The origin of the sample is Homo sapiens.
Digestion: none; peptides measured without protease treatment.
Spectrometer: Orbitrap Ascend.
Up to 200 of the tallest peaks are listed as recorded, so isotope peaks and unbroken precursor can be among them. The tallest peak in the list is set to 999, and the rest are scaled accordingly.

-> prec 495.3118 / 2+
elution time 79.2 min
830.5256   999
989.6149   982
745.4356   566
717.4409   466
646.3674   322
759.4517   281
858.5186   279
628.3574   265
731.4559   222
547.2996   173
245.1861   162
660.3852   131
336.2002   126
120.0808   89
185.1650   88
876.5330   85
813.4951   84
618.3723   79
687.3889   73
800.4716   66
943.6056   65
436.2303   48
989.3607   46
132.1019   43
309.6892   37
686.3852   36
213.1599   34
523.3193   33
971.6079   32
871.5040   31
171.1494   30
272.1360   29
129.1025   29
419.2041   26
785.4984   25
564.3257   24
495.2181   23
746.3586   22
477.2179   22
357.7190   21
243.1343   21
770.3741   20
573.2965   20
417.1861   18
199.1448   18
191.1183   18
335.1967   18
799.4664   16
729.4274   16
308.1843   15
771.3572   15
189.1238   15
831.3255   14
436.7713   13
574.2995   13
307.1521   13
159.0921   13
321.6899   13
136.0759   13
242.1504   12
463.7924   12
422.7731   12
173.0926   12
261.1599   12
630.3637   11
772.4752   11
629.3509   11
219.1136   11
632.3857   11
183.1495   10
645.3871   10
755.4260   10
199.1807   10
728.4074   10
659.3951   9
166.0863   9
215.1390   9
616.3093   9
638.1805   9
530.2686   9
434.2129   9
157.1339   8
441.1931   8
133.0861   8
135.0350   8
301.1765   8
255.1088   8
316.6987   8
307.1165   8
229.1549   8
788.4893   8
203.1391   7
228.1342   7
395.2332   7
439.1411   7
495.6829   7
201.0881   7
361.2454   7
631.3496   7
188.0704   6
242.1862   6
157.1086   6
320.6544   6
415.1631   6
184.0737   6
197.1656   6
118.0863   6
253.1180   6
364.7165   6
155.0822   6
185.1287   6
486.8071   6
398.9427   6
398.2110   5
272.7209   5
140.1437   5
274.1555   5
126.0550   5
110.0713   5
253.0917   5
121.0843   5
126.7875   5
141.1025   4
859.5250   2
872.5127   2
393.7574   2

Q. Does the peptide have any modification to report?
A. Nope.

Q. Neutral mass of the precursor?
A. 988.609 Da, where the mass equals 2 times (m/z − 1.00728).

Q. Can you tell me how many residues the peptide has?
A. Peptide length = 8 residues.

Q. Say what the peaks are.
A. y1 = 132.1019, y2 = 245.1861, b2 = 272.1360, b3 = 419.2041, b4 = 547.2996, b4++ = 274.1555, b5 = 646.3674, b6 = 745.4356, b7 = 858.5186, b2-NH3 = 255.1088, b4-NH3 = 530.2686, b5-H2O = 628.3574, b6-NH3 = 728.4074, a5 = 618.3723, a6 = 717.4409, a7 = 830.5256, precursor = 989.6149, immonium F = 120.0808, immonium F iso1 = 121.0843, b7 iso1 = 859.5250

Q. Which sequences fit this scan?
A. RDFKVVLL (prob. 0.99)

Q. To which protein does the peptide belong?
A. Replication factor C subunit 3 (RFC3, P40938), residues 127 to 134.

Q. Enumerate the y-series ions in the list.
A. y1 and y2.

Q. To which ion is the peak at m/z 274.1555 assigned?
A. m/z 274.1555 is identified as b4++, representing the first 4 residues (RDFK), charge 2+.